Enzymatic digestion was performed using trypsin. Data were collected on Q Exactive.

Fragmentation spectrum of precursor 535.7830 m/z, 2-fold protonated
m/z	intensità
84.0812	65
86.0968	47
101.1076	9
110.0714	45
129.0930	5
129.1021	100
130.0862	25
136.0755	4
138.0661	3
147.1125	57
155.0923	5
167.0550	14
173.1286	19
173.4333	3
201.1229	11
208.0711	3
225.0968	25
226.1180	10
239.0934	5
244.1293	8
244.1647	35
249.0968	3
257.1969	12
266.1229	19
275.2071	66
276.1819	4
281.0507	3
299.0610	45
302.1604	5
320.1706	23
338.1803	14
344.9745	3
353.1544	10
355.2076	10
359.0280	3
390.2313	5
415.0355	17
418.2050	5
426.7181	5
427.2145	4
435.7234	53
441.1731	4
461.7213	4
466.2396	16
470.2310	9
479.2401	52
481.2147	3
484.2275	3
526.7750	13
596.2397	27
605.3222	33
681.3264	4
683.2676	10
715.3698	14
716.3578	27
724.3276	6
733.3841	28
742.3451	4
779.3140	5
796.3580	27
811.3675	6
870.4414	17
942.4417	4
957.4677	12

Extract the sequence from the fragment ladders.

Precursor at m/z 535.7830 and 2+, hence neutral mass 1069.551 Da.

y series, C-terminal residue first, counted from water plus a proton (19.018):
y1 147.1125: +128.0947 = K
y2 275.2071: +128.0946 = K
y3 390.2313: +115.0242 = D
y5 605.3222: +215.0909 = a gap (could be N + T, or Q + S, in either order)
y6 733.3841: +128.0619 = Q
y7 870.4414: +137.0573 = H
y8 957.4677: +87.0263 = S
The gap from the last y ion to the whole peptide (MH+) is 113.09, which corresponds to L/I

Take a proton (1.007) as the start and read the b series from the N-terminus:
b2 201.1229: +200.1156 = a gap (could be L/I + S, or T + V, in either order)
b3 338.1803: +137.0574 = H
b4 466.2396: +128.0593 = Q
b6 681.3264: +215.0868 = a gap (could be N + T, or Q + S, in either order)
b7 796.3580: +115.0316 = D
From the final b ion to the whole peptide (MH+ minus water): 256.19 = maybe K + K

Combined: LSHQ<gap 215.0868>DKK. These steps give only the mass of each gap. Leu and Ile weigh the same, so both are written L.

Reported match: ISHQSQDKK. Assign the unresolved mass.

Gap 215.0868 -> SQ (215.091)
Whole peptide: calculated 1069.552 Da, measured 1069.551.

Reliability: 0.99
Labelled peaks:
84.0812  imm(K-NH3)
86.0968  imm(L/I)
101.1076  imm(K)
110.0714  imm(H)
129.1021  y1-H2O
130.0862  y1-NH3
147.1125  y1
173.1286  a2
201.1229  b2
225.0968  int. SH
244.1293  int. DK
257.1969  y2-H2O
266.1229  int. HQ
275.2071  y2
320.1706  b3-H2O
338.1803  b3
353.1544  int. SHQ
390.2313  y3
426.7181  y7-H2O 2+
427.2145  y7-NH3 2+
435.7234  y7 2+
466.2396  b4
470.2310  y8-H2O 2+
479.2401  y8 2+
481.2147  int. HQSQ
526.7750  parent-H2O 2+
605.3222  y5
681.3264  b6
715.3698  y6-H2O
716.3578  y6-NH3
733.3841  y6
796.3580  b7
870.4414  y7
957.4677  y8